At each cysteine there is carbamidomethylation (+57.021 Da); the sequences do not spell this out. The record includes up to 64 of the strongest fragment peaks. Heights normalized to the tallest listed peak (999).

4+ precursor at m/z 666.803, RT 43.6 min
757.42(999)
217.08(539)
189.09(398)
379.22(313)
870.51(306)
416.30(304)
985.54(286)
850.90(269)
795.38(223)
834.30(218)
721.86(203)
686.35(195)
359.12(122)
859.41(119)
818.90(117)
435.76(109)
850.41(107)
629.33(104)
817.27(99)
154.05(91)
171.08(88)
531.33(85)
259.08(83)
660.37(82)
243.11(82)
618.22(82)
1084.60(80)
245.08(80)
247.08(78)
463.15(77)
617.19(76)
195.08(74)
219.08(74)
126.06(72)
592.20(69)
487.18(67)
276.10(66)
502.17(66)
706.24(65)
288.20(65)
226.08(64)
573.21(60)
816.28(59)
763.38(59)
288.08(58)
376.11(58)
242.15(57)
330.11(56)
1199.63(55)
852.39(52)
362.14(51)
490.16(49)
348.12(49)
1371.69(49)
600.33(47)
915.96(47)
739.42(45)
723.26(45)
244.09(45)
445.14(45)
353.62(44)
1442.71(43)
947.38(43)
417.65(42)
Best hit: SEMDENQIQM[Oxidation]AGDDVDLPEDLRK - 0.99
Mods: oxidation on M10 | Molecular formula: C107H174N30O45S2 | Calculated mass: 2663.1691 Da | Precursor neutral mass: 2663.183 Da | Stretches of unproven order: S1-E2, G12-D13, L21-K23
Annotation:
757.42(999) y6
217.08(539) b2
189.09(398) a2
379.22(313) y6^2+
870.51(306) y7
416.30(304) y3
985.54(286) y8
850.90(269) y15-17^2+
795.38(223) y14^2+
834.30(218) b7
721.86(203) y13^2+
686.35(195) y12^2+
359.12(122) internal DEN
859.41(119) y15^2+
818.90(117) ?
435.76(109) y7^2+
850.41(107) y15-18^2+
629.33(104) ?
817.27(99) b7-17
154.05(91) ?
171.08(88) ?
531.33(85) y4
259.08(83) ?
660.37(82) y5
243.11(82) internal NQ
618.22(82) ?
1084.60(80) y9
245.08(80) internal DE
247.08(78) internal MD
463.15(77) b4
617.19(76) ?
195.08(74) ?
219.08(74) internal M[Oxidation]A
126.06(72) ?
592.20(69) b5
487.18(67) internal DENQ
276.10(66) internal QM[Oxidation]
502.17(66) ?
706.24(65) b6
288.20(65) ?
226.08(64) internal EN-18
573.21(60) ?
816.28(59) b7-18
763.38(59) y14-64^2+
288.08(58) internal GDD
376.11(58) ?
242.15(57) internal QI
330.11(56) b3-18
1199.63(55) y10
852.39(52) ?
362.14(51) ?
490.16(49) internal MDEN
348.12(49) b3
1371.69(49) y12
600.33(47) ?
915.96(47) y16^2+
739.42(45) y6-18
723.26(45) ?
244.09(45) internal EN
445.14(45) b4-18
353.62(44) ?
1442.71(43) y13
947.38(43) b8
417.65(42) ?

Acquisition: The sample derives from Homo sapiens. Proteins were subjected to digestion with trypsin. Tandem mass spectra were obtained by HCD.